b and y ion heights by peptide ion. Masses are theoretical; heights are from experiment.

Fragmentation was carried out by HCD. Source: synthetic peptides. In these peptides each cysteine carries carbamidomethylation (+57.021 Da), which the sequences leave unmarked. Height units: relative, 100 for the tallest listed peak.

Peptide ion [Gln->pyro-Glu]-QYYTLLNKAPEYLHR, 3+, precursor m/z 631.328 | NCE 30
175.119 -> 9 y1
275.103 -> 4 b2
294.666 -> 4 y4++
312.178 -> 10 y2
407.714 -> 46 y6++
425.262 -> 11 y3
438.166 -> 16 b3
443.233 -> 5 y7++
504.263 -> 4 b8++
507.280 -> 12 y8++
539.214 -> 37 b4
564.301 -> 29 y9++
588.325 -> 24 y4
620.844 -> 50 y10++
652.298 -> 12 b5
677.385 -> 39 y11++
717.368 -> 14 y5
727.909 -> 42 y12++
765.382 -> 6 b6
809.441 -> 8 y13++
814.421 -> 100 y6
885.458 -> 27 y7
1007.520 -> 1 b8
1013.553 -> 4 y8
1078.557 -> 13 b9
1127.596 -> 3 y9
1304.652 -> 1 b11

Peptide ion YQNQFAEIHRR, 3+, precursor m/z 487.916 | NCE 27
175.119 -> 2 y1
291.185 -> 2 y4++
292.129 -> 11 b2
391.225 -> 3 y6++
464.759 -> 7 y7++
528.789 -> 8 y8++
585.810 -> 100 y9++
649.839 -> 26 y10++

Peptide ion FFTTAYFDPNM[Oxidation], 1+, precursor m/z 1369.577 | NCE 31
166.053 -> 5 y1
280.096 -> 20 y2
295.144 -> 13 b2
377.149 -> 100 y3
396.192 -> 4 b3
492.176 -> 21 y4
568.277 -> 6 b5

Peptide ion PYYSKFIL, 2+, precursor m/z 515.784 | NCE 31
132.102 -> 41 y1
245.186 -> 33 y2
261.123 -> 100 b2
393.695 -> 26 b6++
424.187 -> 22 b3
450.237 -> 20 b7++
511.219 -> 25 b4
520.349 -> 24 y4
607.381 -> 31 y5
770.445 -> 50 y6
786.382 -> 50 b6
899.466 -> 10 b7
933.508 -> 34 y7

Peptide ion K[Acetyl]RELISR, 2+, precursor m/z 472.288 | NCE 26
175.119 -> 100 y1
262.151 -> 29 y2
327.214 -> 9 b2
375.235 -> 6 y3
385.232 -> 5 b6++
387.235 -> 7 y6++
456.257 -> 29 b3
488.319 -> 37 y4
569.341 -> 36 b4
617.362 -> 52 y5
682.425 -> 92 b5
769.457 -> 78 b6